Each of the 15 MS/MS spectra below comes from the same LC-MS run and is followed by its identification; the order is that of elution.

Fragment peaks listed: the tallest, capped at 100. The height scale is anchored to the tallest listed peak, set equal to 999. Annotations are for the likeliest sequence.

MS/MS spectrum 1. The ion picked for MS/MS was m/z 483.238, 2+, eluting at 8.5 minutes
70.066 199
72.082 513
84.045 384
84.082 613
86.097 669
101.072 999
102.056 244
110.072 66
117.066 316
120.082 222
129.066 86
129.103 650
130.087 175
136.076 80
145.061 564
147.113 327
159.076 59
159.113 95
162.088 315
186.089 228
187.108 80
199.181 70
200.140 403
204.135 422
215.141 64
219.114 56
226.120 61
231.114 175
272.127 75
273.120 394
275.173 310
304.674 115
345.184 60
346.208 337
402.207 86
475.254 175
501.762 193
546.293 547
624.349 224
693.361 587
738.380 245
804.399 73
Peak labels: y_1+ +K = 147.113, y_2+ +G = 204.135, y_3+ +A = 275.173, y_4+ +A = 346.208, y_5+ +E = 475.254, y_6+ +A = 546.293, y_7+ +F = 693.361, b_2+ +SG = 145.061, b_3+ +Q = 273.120, y_1-H2O+ = 129.103, y_1-NH3+ = 130.087, y_2-NH3+ = 187.108, y_8-NH3+ = 804.399, y_8-H2O++ = 402.207, a_2+ = 117.066, int AEA = 272.127, imm. E-H2O = 84.045, imm. K-NH3 = 84.082, imm. Q = 101.072, imm. E = 102.056, imm. F = 120.082
Proposed sequence: SGQFAEAAGK - very high

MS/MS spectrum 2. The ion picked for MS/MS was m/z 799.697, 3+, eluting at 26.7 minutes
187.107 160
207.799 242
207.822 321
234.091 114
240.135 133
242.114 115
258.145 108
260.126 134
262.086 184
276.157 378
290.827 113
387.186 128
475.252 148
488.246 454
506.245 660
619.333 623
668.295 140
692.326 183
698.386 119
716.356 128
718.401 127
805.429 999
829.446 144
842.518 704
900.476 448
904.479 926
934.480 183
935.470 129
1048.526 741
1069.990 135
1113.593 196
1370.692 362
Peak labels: y_2+ +EK = 276.157, y_4+ +TE = 506.245, y_5+ +I = 619.333, y_6+ +V = 718.401, y_7+ +S = 805.429, y_8+ +E = 934.480, y_9+ +N = 1048.526, b_3+ +SAT = 260.126, y_2-H2O+ = 258.145, y_3-H2O+ = 387.186, b_3-H2O+ = 242.114, int SV = 187.107, int TC(cam)-CO = 234.091, int TC(cam) = 262.086
Proposed sequence: SATC(cam)SNEEKDNLNESVITEEK - high
Likely interfering peptide: KVGAENVAIVEPSER, 2+, precursor 799.43. Ions: y_4+ = 488.246, b_7+ = 698.386, y_7+ = 829.446, y_10+ = 1113.593, y_13+ = 1370.692

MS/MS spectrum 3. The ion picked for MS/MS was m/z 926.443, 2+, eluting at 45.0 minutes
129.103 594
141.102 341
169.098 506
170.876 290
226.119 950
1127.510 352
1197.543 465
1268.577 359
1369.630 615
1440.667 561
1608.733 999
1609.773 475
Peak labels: y_10+ = 1197.543, y_11+ +A = 1268.577, y_12+ +T = 1369.630, y_13+ +A = 1440.667, y_1-H2O+ = 129.103, b_2-H2O+ = 226.119, int PA-CO = 141.102, int PA = 169.098
Proposed sequence: DKPAATAASFTAEEWEK - high

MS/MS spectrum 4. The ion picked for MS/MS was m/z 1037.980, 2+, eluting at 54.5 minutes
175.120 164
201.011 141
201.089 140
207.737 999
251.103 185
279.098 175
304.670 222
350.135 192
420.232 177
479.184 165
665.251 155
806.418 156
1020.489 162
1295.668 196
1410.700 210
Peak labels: y_3+ +C(cam)LK = 420.232, y_6+ +EKE = 806.418, y_8+ +DV = 1020.489, y_10+ +KF = 1295.668, y_11+ +D = 1410.700, b_2+ +DY = 279.098, b_3+ +A = 350.135, b_4+ +E = 479.184, b_5+ +W = 665.251, a_2+ = 251.103, int AE = 201.089
Proposed sequence: DYAEWDKFDVEKEC(cam)LK - very high

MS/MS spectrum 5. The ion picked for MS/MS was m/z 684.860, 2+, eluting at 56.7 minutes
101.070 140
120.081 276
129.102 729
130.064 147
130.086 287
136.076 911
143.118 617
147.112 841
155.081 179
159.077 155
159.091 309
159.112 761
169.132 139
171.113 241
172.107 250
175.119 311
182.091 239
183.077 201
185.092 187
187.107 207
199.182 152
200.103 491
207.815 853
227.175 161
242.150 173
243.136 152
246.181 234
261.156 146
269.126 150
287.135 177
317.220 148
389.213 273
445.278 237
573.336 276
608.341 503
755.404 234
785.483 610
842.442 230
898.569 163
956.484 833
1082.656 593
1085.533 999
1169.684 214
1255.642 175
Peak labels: y_1+ +K = 147.112, y_2+ +V = 246.181, y_3+ +A = 317.220, y_4+ +Q = 445.278, y_5+ +Y = 608.341, y_6+ +F = 755.404, y_7+ +S = 842.442, y_8+ +N = 956.484, y_9+ +E = 1085.533, y_11+ +GI = 1255.642, b_2+ +LG = 171.113, y_1-H2O+ = 129.102, y_1-NH3+ = 130.086, a_2+ = 143.118, int QA-CO = 172.107, int QA = 200.103, int IE = 243.136, imm. Q = 101.070, imm. F = 120.081, imm. Y = 136.076
Proposed sequence: LGIENSFYQAVK - very high

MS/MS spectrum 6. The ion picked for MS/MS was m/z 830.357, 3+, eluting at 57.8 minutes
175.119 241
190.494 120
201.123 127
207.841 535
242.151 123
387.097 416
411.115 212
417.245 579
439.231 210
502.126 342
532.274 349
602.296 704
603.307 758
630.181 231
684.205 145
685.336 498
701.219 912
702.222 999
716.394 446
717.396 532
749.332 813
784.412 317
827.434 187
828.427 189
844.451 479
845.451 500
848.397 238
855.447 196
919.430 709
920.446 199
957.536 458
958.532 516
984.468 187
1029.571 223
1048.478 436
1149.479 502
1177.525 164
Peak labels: y_1+ +R = 175.119, y_3+ +YT = 439.231, y_4+ +Y = 602.296, y_5+ +M(ox) = 749.332, y_6+ +V = 848.397, y_7+ +A = 919.430, y_8+ +E = 1048.478, y_9+ +E = 1177.525, b_11+ = 1149.479, y_5-CH4SO+ = 685.336
Proposed sequence: EKGNEAFNSGDYEEAVM(ox)YYTR - high

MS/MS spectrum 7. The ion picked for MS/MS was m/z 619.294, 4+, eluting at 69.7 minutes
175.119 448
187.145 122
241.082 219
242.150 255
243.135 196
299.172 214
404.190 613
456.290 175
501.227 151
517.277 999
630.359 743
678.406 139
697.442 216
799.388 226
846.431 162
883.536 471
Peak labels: y_1+ +R = 175.119, y_3+ +ND = 404.190, y_4+ +L = 517.277, y_5+ +L = 630.359, y_7+ +SE = 846.431, b_3+ +LGQ = 299.172, b_7+ = 799.388, int QL = 242.150, int LE = 243.135
Proposed sequence: LGQLEEELEEEQSNSELLNDR - high

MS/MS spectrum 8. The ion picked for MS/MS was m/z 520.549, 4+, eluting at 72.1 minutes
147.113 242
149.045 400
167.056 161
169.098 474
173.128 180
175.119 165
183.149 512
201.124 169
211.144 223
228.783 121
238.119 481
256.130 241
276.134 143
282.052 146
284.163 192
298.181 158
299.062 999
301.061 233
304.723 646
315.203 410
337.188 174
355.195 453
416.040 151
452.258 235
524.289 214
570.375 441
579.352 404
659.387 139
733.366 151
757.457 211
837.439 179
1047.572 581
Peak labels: y_1+ +K = 147.113, y_3+ +PA = 315.203, y_4+ +H = 452.258, y_6++ +AW = 355.195, y_7+ +Q = 837.439, y_9+ +PL = 1047.572, y_9++ = 524.289, b_2+ +LS = 201.124, b_3+ +P = 298.181, b_6+ +IPA = 579.352, b_8-H2O+ = 757.457, a_2+ = 173.128, int PAS-H2O = 238.119, int PAS = 256.130, int SVP = 284.163
Proposed sequence: LSPIPAVPASVPLQAWHPAK - high

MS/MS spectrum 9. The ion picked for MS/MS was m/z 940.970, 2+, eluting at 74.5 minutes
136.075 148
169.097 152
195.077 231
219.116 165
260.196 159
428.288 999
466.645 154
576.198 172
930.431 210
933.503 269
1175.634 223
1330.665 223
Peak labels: y_2+ +LK = 260.196, y_4+ +PA = 428.288, y_8+ = 933.503, y_10+ +EI = 1175.634, b_5-NH3+ = 576.198, b_8-H2O+ = 930.431, int PA = 169.097, imm. Y = 136.075
Proposed sequence: QM(ox)TTDLEIYNDLPALK - high

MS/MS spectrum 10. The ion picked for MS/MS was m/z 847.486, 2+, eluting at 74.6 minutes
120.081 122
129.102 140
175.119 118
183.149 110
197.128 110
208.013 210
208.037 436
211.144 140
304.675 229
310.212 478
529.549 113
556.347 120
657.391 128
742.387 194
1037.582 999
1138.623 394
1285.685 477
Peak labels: y_1+ +R = 175.119, y_7+ = 742.387, y_10+ +PVV = 1037.582, y_11+ +T = 1138.623, y_12+ +F = 1285.685, b_2+ +VP = 197.128, b_3+ +I = 310.212, b_5+ +VF = 556.347, b_6+ +T = 657.391, int PI-CO = 183.149, int PI = 211.144, imm. F = 120.081
Proposed sequence: VPIVFTPVVPGDVQAR - high

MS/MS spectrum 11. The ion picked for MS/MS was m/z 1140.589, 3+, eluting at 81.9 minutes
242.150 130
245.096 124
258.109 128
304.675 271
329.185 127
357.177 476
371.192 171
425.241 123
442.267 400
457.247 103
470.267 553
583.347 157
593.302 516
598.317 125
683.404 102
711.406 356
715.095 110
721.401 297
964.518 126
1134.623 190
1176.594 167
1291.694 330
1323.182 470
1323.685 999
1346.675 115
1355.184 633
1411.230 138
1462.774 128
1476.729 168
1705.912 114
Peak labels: y_5+ = 593.302, y_6+ +K = 721.401, y_9+ +SGV = 964.518, y_11+ +GL = 1134.623, y_14+ +SIQ = 1462.774, y_16+ +NE = 1705.912, y_22++ = 1176.594, y_25++ +PM(ox)I = 1355.184, b_4+ = 371.192, b_5+ +V = 470.267, b_6+ +L = 583.347, b_7+ +Q = 711.406, y_25-CH4SO++ = 1323.182, y_25-NH3++ = 1346.675, a_5+ = 442.267, a_7+ = 683.404, int LQ = 242.150, int PM(ox) = 245.096, int AEG = 258.109, int LEN = 357.177, int PM(ox)IV = 457.247, y_25-CH4SO++ iso1 = 1323.685
Proposed sequence: IAEGVLQPM(ox)IVSAM(ox)LENESIQGLSGVKPTGYR - high

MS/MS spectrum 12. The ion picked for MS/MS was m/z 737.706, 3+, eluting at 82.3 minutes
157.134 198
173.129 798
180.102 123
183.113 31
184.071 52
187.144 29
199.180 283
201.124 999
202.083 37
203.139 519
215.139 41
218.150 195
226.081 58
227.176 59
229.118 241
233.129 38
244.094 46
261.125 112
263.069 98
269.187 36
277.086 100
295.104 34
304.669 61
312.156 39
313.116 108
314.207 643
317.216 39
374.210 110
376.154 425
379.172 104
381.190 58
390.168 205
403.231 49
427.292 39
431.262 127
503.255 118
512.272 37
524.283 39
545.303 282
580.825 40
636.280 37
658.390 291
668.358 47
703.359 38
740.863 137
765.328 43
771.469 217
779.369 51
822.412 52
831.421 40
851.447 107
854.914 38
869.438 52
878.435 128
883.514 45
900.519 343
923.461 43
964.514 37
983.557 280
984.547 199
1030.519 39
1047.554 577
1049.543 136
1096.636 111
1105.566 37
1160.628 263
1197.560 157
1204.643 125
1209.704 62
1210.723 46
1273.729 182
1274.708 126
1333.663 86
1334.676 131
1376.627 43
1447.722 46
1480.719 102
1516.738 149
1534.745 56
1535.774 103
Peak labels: y_2+ +AI = 203.139, b_2+ +LD = 229.118, b_3+ +M(ox) = 376.154, b_5+ +PY = 636.280, b_9+ = 1197.560, b_12+ +PSV = 1480.719, b_12++ = 740.863, b_14++ +VE = 854.914, b_3-CH4SO+ = 312.156, a_2+ = 201.124, int PYE = 390.168, int PSVVE = 512.272, int PYEYLR = 822.412
Proposed sequence: LDM(ox)PYEYLRPSVVENSVAI - high
Likely interfering peptide: TVLIM(ox)ELINNVAK, 2+, precursor 737.42. Ions: y_2+ = 218.150, b_3+ = 314.207, y_3+ = 317.216, b_4+ = 427.292, y_4+ = 431.262, y_5+ = 545.303, y_6+ = 658.390, y_7+ = 771.469, y_8+ = 900.519, y_9+ = 1047.554, y_10+ = 1160.628

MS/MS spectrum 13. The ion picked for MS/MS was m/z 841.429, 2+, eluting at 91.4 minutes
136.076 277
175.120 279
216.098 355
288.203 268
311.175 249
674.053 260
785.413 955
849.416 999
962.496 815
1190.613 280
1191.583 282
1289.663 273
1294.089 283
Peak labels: y_1+ +R = 175.120, y_2+ +L = 288.203, y_7+ = 849.416, y_8+ +L = 962.496, y_10+ +DL = 1190.613, b_3+ +GAS = 216.098, y_7-CH4SO+ = 785.413, b_4-H2O+ = 311.175, imm. Y = 136.076
Proposed sequence: GASLYDLLGM(ox)EVELR - high

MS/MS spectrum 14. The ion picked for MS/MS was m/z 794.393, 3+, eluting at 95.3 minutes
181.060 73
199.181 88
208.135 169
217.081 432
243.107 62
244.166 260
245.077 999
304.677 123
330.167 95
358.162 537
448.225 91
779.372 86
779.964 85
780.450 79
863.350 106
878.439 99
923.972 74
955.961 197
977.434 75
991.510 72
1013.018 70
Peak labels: y_2+ +PK = 244.166, y_4+ +GM(ox) = 448.225, y_8+ = 863.350, y_17++ = 955.961, b_2+ +DE = 245.077, b_3+ +L = 358.162, y_17-CH4SO++ = 923.972, a_2+ = 217.081, a_3+ = 330.167
Proposed sequence: DELLTNQLIDHLLGENDGM(ox)PK - high

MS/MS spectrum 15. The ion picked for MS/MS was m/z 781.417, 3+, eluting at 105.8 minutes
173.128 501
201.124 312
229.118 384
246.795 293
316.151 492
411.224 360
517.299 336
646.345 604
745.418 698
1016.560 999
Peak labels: y_4+ = 517.299, y_5+ +E = 646.345, y_6+ +V = 745.418, y_9+ +SAL = 1016.560, b_2+ +SI = 201.124, b_3+ +D = 316.151, b_4-H2O+ = 411.224, a_2+ = 173.128, int ID = 229.118
Proposed sequence: SIDLLDLGPSTDVSALVEEIQK - high

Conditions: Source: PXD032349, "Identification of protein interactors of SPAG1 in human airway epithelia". The sample is from Homo sapiens. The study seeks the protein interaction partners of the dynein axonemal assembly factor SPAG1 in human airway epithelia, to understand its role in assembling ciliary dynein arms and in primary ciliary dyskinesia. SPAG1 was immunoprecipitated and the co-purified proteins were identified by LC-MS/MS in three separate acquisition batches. Peptides were produced with trypsin as the protease. The measurements used Q Exactive HF as the mass spectrometer and HCD for fragmentation.